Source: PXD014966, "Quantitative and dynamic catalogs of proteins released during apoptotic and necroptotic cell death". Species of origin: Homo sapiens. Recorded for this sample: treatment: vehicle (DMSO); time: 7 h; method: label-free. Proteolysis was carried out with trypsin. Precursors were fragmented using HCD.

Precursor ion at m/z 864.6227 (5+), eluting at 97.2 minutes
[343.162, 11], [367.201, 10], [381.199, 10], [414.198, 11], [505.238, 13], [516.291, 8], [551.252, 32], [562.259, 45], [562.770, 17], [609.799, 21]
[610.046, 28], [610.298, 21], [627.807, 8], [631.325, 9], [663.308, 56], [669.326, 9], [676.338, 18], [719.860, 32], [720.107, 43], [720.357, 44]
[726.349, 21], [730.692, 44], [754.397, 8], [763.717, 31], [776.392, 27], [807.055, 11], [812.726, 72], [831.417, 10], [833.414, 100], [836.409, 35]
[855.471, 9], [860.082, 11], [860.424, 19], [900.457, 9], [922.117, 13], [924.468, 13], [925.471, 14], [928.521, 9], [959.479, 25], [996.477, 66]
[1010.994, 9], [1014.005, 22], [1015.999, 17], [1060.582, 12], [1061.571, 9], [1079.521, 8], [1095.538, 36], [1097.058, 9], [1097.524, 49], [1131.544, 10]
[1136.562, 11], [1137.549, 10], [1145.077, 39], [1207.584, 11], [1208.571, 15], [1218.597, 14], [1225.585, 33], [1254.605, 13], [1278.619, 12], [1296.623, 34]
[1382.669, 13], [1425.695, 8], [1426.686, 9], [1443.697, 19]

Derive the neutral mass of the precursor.
With 1.00728 as the proton mass, (m/z − 1.00728) × 5 = 4318.077 Da.

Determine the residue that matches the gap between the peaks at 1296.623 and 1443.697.
The gap equals 147.074 and corresponds to phenylalanine (F), which has a residue mass of 147.068.

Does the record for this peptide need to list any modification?
Yes. Modification(s): carbamidomethylation on C2 and oxidation on M20.

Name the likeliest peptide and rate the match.
- RC(+57.02)PHPLTFDVNNPLHLDYVM(+15.99)AAANLFAQTYGLTGSQDR [99%]

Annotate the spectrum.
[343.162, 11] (?), [367.201, 10] (?), [381.199, 10] (b6²⁺), [414.198, 11] (b3), [505.238, 13] (y4), [516.291, 8] (?), [551.252, 32] (b4), [562.259, 45] (y5), [562.770, 17] (b9²⁺), [609.799, 21] (?)
[610.046, 28] (?), [610.298, 21] (?), [627.807, 8] (?), [631.325, 9] (?), [663.308, 56] (y6), [669.326, 9] (b11²⁺), [676.338, 18] (b17³⁺), [719.860, 32] (?), [720.107, 43] (?), [720.357, 44] (?)
[726.349, 21] (b12²⁺), [730.692, 44] (b18³⁺), [754.397, 8] (?), [763.717, 31] (b19³⁺), [776.392, 27] (y7), [807.055, 11] (?), [812.726, 72] (b20³⁺), [831.417, 10] (b14²⁺), [833.414, 100] (y8), [836.409, 35] (b21³⁺)
[855.471, 9] (?), [860.082, 11] (b22³⁺), [860.424, 19] (b22³⁺+i), [900.457, 9] (?), [922.117, 13] (?), [924.468, 13] (?), [925.471, 14] (?), [928.521, 9] (?), [959.479, 25] (b25³⁺), [996.477, 66] (y9)
[1010.994, 9] (?), [1014.005, 22] (b17²⁺), [1015.999, 17] (?), [1060.582, 12] (?), [1061.571, 9] (?), [1079.521, 8] (y10-H2O), [1095.538, 36] (b18²⁺), [1097.058, 9] (?), [1097.524, 49] (y10), [1131.544, 10] (?)
[1136.562, 11] (b19-NH3²⁺), [1137.549, 10] (?), [1145.077, 39] (b19²⁺), [1207.584, 11] (y11-H2O), [1208.571, 15] (y11-NH3), [1218.597, 14] (b20²⁺), [1225.585, 33] (y11), [1254.605, 13] (?), [1278.619, 12] (y12-H2O), [1296.623, 34] (y12)
[1382.669, 13] (?), [1425.695, 8] (y13-H2O), [1426.686, 9] (?), [1443.697, 19] (y13)

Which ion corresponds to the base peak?
The ion y8 accounts for m/z 833.414: the last 8 residues (GLTGSQDR), charge 1+.